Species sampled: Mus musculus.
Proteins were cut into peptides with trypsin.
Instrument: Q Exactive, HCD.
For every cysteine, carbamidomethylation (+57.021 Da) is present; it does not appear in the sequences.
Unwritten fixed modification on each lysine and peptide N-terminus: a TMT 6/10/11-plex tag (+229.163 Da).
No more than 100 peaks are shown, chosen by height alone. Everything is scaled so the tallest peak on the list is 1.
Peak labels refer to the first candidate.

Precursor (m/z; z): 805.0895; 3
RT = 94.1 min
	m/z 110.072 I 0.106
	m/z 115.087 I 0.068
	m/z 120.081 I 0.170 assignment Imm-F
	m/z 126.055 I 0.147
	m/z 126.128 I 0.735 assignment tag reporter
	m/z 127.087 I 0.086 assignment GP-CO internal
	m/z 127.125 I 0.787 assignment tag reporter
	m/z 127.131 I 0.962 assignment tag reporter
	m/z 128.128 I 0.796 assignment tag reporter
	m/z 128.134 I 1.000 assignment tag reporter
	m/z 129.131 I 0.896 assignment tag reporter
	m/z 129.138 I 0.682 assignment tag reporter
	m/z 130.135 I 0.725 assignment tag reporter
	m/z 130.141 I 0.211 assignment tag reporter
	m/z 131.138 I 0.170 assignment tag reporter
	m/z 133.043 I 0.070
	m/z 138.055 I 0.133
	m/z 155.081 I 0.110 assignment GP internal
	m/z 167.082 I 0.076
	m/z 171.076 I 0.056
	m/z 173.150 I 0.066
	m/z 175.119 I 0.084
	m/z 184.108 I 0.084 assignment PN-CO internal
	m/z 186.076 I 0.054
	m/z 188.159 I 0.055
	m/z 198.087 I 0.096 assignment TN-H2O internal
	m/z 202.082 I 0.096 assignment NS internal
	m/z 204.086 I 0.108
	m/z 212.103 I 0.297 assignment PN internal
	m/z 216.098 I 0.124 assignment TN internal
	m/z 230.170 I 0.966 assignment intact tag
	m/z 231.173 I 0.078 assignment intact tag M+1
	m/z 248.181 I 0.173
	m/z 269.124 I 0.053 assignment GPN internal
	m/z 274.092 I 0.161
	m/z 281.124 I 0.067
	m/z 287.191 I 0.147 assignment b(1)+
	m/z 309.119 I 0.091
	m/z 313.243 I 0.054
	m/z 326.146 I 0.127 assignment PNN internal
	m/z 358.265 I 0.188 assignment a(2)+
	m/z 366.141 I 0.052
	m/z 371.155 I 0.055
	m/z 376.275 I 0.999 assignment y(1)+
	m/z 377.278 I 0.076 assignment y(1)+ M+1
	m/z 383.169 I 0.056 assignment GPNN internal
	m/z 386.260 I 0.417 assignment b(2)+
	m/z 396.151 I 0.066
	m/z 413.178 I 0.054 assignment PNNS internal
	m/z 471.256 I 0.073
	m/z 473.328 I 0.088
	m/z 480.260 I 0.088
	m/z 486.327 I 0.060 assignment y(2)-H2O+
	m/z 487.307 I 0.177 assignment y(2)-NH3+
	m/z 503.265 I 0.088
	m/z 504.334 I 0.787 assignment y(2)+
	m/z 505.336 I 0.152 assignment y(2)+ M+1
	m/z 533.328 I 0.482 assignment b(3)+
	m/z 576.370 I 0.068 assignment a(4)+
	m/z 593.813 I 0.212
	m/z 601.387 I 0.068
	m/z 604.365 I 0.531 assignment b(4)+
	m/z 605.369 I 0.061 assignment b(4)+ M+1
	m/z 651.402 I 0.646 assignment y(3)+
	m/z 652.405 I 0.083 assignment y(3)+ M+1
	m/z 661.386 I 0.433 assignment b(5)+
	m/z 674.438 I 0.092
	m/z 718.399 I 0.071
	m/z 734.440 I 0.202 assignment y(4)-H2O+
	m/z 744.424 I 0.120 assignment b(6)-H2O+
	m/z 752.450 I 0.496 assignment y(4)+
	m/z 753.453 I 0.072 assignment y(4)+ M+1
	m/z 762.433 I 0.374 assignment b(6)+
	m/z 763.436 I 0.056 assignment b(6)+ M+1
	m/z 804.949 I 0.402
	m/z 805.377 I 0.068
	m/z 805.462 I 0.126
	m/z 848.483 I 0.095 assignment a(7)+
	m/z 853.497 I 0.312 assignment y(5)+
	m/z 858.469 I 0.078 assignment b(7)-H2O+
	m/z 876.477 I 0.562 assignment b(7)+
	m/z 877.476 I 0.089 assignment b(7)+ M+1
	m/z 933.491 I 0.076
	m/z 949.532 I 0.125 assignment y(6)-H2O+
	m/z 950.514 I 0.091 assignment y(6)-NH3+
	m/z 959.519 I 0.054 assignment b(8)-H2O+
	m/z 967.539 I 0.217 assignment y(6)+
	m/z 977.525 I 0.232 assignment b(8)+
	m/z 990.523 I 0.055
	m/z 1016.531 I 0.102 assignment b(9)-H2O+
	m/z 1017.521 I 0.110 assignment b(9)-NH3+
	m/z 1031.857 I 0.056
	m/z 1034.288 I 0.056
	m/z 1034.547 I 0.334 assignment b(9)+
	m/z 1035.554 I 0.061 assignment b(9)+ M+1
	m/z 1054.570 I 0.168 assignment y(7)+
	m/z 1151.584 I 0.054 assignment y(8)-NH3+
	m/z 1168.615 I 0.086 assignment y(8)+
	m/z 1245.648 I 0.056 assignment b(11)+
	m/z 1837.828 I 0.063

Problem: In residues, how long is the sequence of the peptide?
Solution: Its length is 19 residues.

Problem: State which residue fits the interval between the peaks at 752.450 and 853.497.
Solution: Gap of 101.047 observed, consistent with residue mass 101.048 for threonine (T).

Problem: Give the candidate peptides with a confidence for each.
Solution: GVFAGTNTGPNNSNTTFQK [0.99]

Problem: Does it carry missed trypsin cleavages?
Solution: Zero missed sites.

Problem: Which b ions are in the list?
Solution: b1, b2, b3, b4, b5, b6, b7, b8, b9 and b11.

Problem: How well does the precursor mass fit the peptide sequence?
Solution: Expected m/z 805.0886; deviation +1.1 ppm.

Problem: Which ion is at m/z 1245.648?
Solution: That peak, m/z 1245.648, is b(11)+: the first 11 residues (GVFAGTNTGPN), charge 1+.